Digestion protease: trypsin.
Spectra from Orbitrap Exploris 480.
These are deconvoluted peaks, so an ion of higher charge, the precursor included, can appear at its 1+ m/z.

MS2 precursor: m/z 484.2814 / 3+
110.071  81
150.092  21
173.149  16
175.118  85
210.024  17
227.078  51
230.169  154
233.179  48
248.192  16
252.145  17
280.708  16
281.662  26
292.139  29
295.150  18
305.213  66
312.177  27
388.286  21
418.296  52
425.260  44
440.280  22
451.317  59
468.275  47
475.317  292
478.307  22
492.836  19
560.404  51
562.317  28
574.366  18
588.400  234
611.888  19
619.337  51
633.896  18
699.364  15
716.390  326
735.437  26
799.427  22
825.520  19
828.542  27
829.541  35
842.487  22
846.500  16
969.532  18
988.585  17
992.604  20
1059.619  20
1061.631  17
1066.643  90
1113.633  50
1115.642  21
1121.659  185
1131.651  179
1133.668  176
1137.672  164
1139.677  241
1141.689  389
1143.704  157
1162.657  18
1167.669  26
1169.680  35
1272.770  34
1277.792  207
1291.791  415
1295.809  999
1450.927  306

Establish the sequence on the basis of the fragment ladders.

For the precursor at m/z 484.2814 in charge state 3+, the neutral mass is 1449.822 Da.

y series, read from the C-terminus, beginning at water plus a proton (19.018):
y1 175.118: +156.100 = R
y2 312.177: +137.059 = H
y3 425.260: +113.083 = L/I
y4 562.317: +137.057 = H
y5 619.337: +57.020 = G
y6 716.390: +97.053 = P
Between the last y ion and the whole peptide (MH+): 734.44 = unidentified residues

b series, N-terminal end first, starting from the mass of a proton (1.007):
b1 418.296: +417.289 = L/I with the terminal +304.21
b2 475.317: +57.021 = G
b3 588.400: +113.083 = L/I
b4 735.437: +147.037 = M(+15.99)

Sequence matched: (+304.21)-IGIM(+15.99)PGHIHR (theoretical mass 1449.820 Da). The mass differences alone cannot distinguish L from I.

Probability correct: 0.99
Matched peaks: [(110.071, "immonium H"), (175.118, "y(1)"), (281.662, "y(4)++"), (292.139, "internal PGH"), (295.150, "y(2)-NH3"), (305.213, "tag ion"), (312.177, "y(2)"), (418.296, "b(1)"), (425.260, "y(3)"), (475.317, "b(2)"), (560.404, "a(3)"), (562.317, "y(4)"), (588.400, "b(3)"), (619.337, "y(5)"), (699.364, "y(6)-NH3"), (716.390, "y(6)"), (735.437, "b(4)"), (799.427, "y(7)-CH4SO"), (969.532, "y(9)-CH4SO")]